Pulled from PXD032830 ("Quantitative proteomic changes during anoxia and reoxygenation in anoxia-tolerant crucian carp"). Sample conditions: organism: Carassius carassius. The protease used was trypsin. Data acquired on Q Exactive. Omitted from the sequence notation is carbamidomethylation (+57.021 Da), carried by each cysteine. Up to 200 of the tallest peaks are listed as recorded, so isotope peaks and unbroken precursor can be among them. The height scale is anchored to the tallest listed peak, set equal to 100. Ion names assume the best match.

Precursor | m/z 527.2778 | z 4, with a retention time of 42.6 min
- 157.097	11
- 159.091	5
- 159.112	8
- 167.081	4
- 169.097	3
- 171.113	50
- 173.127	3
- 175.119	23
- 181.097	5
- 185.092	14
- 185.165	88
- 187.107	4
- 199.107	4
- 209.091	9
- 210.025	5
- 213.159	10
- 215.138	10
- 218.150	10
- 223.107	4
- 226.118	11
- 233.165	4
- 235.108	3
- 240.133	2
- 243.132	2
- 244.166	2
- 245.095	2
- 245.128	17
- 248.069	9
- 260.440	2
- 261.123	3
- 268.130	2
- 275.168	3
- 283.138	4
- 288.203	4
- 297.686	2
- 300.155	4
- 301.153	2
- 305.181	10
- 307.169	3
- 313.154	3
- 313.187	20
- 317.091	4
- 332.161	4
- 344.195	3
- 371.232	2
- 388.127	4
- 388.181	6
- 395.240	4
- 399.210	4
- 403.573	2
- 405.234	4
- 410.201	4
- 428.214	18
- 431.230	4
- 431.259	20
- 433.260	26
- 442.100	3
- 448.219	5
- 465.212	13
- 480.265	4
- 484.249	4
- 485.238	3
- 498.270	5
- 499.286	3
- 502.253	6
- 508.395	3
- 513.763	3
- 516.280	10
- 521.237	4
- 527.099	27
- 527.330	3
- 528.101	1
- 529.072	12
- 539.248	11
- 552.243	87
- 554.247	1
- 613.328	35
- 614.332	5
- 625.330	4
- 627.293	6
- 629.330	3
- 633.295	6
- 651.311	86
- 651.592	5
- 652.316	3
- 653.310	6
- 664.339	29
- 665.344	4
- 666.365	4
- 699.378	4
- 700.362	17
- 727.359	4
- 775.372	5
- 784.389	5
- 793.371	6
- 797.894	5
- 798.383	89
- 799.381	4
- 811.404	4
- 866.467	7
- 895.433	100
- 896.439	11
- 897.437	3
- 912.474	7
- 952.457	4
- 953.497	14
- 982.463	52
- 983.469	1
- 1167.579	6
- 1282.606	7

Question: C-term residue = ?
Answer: K, lysine.

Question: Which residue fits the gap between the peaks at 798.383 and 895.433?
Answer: A gap of 97.050 fits proline (P), residue mass 97.053.

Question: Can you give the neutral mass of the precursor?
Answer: Taking the proton mass 1.00728 off the m/z and then multiplying by 4 gives 2105.082 Da.

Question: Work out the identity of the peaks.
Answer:
m/z 218.150: y2 +AK
m/z 305.181: y3 +S
m/z 465.212: y4 +C
m/z 552.243: y5 +S
m/z 651.311: y6 +V
m/z 798.383: y7 +F
m/z 895.433: y8 +P
m/z 448.219: y8++
m/z 982.463: y9 +S
m/z 1167.579: y11 +GK
m/z 1282.606: y12 +D
m/z 797.894: y15++ +PSK
m/z 213.159: b2 +VI
m/z 633.295: y6-H2O
m/z 185.165: a2
m/z 157.097: int(PS-CO)
m/z 159.112: int(VS-CO)
m/z 167.081: int(PS-H2O)
m/z 169.097: int(VS-H2O)
m/z 171.113: int(IG)
m/z 185.092: int(PS)
m/z 187.107: int(VS)
m/z 215.138: int(LE-CO)
m/z 243.132: int(LE)
m/z 245.128: int(PF)
m/z 248.069: int(SC)
m/z 300.155: int(GLE)
m/z 313.187: int(PSK)
m/z 332.161: int(SPF)
m/z 344.195: int(PFV)
m/z 388.181: int(SKDG)
m/z 428.214: int(PSKD)
m/z 431.230: int(SPFV)
m/z 485.238: int(PSKDG)
m/z 613.328: int(PSKDGK)
m/z 614.332: int(PSKDGK) M+1
m/z 652.316: y6 M+1
m/z 799.381: y7 M+1
m/z 896.439: y8 M+1
m/z 897.437: y8 M+2
m/z 983.469: y9 M+1

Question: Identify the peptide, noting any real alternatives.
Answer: VIGLEPSKDGKSPFVSCSAK
Est. probability: 0.99

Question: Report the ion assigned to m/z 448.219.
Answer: That peak, m/z 448.219, is y8++: the last 8 residues (PFVSCSAK), charge 2+.

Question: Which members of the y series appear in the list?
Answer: y2, y3, y4, y5, y6, y7, y8, y9, y11, y12 and y15.

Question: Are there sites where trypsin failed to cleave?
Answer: The enzyme failed to cut after K8 and K11, giving a count of 2.

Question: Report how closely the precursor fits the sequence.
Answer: The error is -0.3 ppm relative to the theoretical m/z of 527.2779.